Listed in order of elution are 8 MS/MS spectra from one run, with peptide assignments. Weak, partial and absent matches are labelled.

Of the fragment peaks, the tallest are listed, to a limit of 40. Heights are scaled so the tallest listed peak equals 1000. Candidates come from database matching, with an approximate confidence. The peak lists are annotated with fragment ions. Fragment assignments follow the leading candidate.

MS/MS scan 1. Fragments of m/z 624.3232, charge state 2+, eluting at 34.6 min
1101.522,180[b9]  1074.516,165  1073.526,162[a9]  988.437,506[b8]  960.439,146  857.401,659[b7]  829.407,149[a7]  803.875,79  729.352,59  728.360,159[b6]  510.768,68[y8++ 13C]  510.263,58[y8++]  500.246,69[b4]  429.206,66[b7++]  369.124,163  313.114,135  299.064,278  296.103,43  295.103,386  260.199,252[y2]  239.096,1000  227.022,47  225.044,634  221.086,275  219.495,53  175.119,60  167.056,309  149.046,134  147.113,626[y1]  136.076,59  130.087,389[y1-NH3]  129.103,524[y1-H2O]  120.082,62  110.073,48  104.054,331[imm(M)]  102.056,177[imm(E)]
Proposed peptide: IDRDVEEMLK (0.95)

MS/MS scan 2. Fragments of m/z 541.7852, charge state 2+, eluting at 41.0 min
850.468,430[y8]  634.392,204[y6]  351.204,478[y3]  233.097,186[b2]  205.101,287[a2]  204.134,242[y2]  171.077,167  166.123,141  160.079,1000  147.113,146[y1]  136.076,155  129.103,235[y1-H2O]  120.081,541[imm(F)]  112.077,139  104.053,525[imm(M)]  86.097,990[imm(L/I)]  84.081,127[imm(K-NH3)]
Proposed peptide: MTSEVALFGK (0.95)

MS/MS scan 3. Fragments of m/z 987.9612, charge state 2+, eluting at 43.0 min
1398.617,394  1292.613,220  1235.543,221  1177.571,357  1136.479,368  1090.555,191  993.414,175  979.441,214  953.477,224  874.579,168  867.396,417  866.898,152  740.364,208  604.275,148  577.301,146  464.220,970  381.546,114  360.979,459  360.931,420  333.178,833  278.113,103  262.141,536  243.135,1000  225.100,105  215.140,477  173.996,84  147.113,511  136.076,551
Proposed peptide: unassigned
Seems to contain ions of: LEYNYNSHNVYIMADK/2 at m/z 987.46, with 147.113 y1 | 243.135 b2 | 262.141 y2 | 333.178 y3 | 464.220 y4 | 577.301 y5 | 740.364 y6 | 953.477 y8 | 1177.571 y10

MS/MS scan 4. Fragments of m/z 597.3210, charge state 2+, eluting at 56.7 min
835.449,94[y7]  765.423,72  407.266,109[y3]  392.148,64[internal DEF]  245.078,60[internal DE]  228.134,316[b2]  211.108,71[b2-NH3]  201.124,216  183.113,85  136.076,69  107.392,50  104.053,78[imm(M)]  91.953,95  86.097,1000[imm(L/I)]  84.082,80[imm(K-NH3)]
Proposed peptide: INMALDEFIK (0.75)

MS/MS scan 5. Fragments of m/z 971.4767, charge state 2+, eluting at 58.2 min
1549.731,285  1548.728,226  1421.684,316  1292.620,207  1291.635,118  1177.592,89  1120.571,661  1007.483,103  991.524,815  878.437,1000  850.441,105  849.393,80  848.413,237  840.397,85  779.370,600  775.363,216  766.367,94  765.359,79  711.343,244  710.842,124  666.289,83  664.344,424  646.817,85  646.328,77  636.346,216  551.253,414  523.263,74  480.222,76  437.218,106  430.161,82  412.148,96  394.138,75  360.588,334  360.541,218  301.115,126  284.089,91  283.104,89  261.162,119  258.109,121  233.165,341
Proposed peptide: no reliable match

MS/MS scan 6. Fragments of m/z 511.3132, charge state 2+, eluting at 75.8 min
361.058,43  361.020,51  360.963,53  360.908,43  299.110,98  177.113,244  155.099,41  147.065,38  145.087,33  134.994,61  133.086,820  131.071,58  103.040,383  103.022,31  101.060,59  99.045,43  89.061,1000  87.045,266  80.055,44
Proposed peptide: none found

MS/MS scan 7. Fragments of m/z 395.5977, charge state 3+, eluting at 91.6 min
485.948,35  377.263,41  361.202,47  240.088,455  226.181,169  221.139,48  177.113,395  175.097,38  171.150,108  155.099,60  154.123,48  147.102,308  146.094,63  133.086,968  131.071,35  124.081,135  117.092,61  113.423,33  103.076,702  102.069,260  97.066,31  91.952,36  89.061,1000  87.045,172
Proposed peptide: none found

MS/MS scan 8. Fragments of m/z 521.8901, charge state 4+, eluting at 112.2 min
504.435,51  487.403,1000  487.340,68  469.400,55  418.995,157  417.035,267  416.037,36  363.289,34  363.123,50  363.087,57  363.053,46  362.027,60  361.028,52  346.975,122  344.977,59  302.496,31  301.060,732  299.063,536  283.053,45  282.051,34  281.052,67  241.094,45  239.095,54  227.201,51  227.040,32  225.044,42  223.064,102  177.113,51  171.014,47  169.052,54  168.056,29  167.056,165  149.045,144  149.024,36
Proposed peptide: no reliable match

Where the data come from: The sample was sourced from Dictyostelium discoideum. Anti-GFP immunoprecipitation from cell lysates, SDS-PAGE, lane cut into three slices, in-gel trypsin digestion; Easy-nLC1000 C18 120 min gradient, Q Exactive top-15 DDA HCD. Proteins were proteolysed with trypsin. Fragmentation by HCD; spectra measured on Q Exactive.